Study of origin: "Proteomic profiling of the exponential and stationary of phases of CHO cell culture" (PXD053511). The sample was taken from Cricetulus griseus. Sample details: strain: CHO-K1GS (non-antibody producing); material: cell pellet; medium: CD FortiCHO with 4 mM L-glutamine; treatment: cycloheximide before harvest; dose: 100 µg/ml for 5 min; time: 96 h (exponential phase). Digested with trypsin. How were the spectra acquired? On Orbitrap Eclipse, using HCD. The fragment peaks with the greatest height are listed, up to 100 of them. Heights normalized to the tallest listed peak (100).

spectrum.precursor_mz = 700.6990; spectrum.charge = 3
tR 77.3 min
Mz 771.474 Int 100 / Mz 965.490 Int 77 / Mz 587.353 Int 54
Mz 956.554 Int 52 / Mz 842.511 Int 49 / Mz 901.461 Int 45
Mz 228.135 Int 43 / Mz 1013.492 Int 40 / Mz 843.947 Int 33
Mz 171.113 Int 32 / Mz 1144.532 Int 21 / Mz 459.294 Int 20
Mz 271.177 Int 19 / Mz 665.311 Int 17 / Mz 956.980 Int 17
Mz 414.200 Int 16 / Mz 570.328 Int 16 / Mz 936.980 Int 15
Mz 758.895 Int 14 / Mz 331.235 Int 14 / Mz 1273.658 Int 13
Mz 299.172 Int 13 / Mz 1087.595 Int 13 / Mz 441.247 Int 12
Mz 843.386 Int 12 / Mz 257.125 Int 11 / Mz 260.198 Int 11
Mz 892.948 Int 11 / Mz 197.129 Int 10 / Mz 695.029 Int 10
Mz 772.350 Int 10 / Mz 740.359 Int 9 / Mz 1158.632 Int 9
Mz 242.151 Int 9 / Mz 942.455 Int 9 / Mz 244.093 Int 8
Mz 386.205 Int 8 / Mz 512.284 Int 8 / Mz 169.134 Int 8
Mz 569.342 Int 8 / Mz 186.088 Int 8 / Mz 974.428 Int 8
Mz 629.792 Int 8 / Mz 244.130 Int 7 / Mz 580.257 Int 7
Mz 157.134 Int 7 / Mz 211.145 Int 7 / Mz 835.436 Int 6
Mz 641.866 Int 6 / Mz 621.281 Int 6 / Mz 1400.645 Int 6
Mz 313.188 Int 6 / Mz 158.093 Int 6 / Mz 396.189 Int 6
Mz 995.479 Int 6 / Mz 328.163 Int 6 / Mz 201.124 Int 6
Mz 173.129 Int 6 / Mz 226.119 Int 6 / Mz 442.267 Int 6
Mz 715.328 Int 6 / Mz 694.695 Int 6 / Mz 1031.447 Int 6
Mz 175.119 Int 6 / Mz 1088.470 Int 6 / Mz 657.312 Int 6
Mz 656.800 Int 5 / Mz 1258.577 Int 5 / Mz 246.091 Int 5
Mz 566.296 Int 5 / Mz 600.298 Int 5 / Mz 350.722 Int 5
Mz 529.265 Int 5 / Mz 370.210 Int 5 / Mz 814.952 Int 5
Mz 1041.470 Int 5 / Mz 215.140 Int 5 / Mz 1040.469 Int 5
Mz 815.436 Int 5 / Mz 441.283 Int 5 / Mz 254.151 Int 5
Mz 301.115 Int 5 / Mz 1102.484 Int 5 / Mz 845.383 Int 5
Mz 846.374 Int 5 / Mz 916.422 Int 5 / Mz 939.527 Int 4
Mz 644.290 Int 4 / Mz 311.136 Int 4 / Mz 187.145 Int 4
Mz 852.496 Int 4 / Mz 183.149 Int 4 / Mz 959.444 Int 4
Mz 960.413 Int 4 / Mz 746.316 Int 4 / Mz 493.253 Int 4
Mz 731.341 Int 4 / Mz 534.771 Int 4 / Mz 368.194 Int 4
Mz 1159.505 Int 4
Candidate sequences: {"GLGADGLDKDAMNAAIQQAIK": "99%"}
Modifications: none
Calculated monoisotopic mass: 2099.0681 Da
Error: +3.4 ppm
Intensity explained: 79%
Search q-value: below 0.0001
Peaks accounted for:
mz,ion
158.09,internal-NA-CO
171.11,b2
186.09,internal-NA
228.14,b3
242.15,internal-IQ
244.09,internal-GAD
244.13,internal-DK
246.09,internal-MN
257.13,internal-QQ
260.20,y2
271.18,a4
299.17,b4
301.12,internal-GADG
313.19,internal-AIQ
328.16,internal-QQA
331.24,y3
350.72,y6^2
370.21,internal-IQQ
386.21,a5
396.19,b5-H2O
414.20,b5
441.25,internal-AIQQ
441.28,y4-H2O
442.27,y4-NH3
459.29,y4
566.30,b7-H2O
570.33,y5-NH3
587.35,y5
621.28,b13-NH3^2
629.79,b13^2
656.80,b14-NH3^2
665.31,b14^2
694.70,prec-H2O^3
695.03,prec-NH3^3
758.90,y14^2
771.47,y7
815.44,y15^2
835.44,y16-NH3^2
842.51,y8
843.95,y16^2
892.95,y17-NH3^2
901.46,y17^2
936.98,y18^2
939.53,y9-NH3
942.46,b10
956.55,y9
956.98,y19-NH3^2
965.49,y19^2
995.48,b11-H2O
1013.49,b11
1087.60,y10
1144.53,b12
1158.63,y11
1258.58,b13
1273.66,y12
1400.65,b15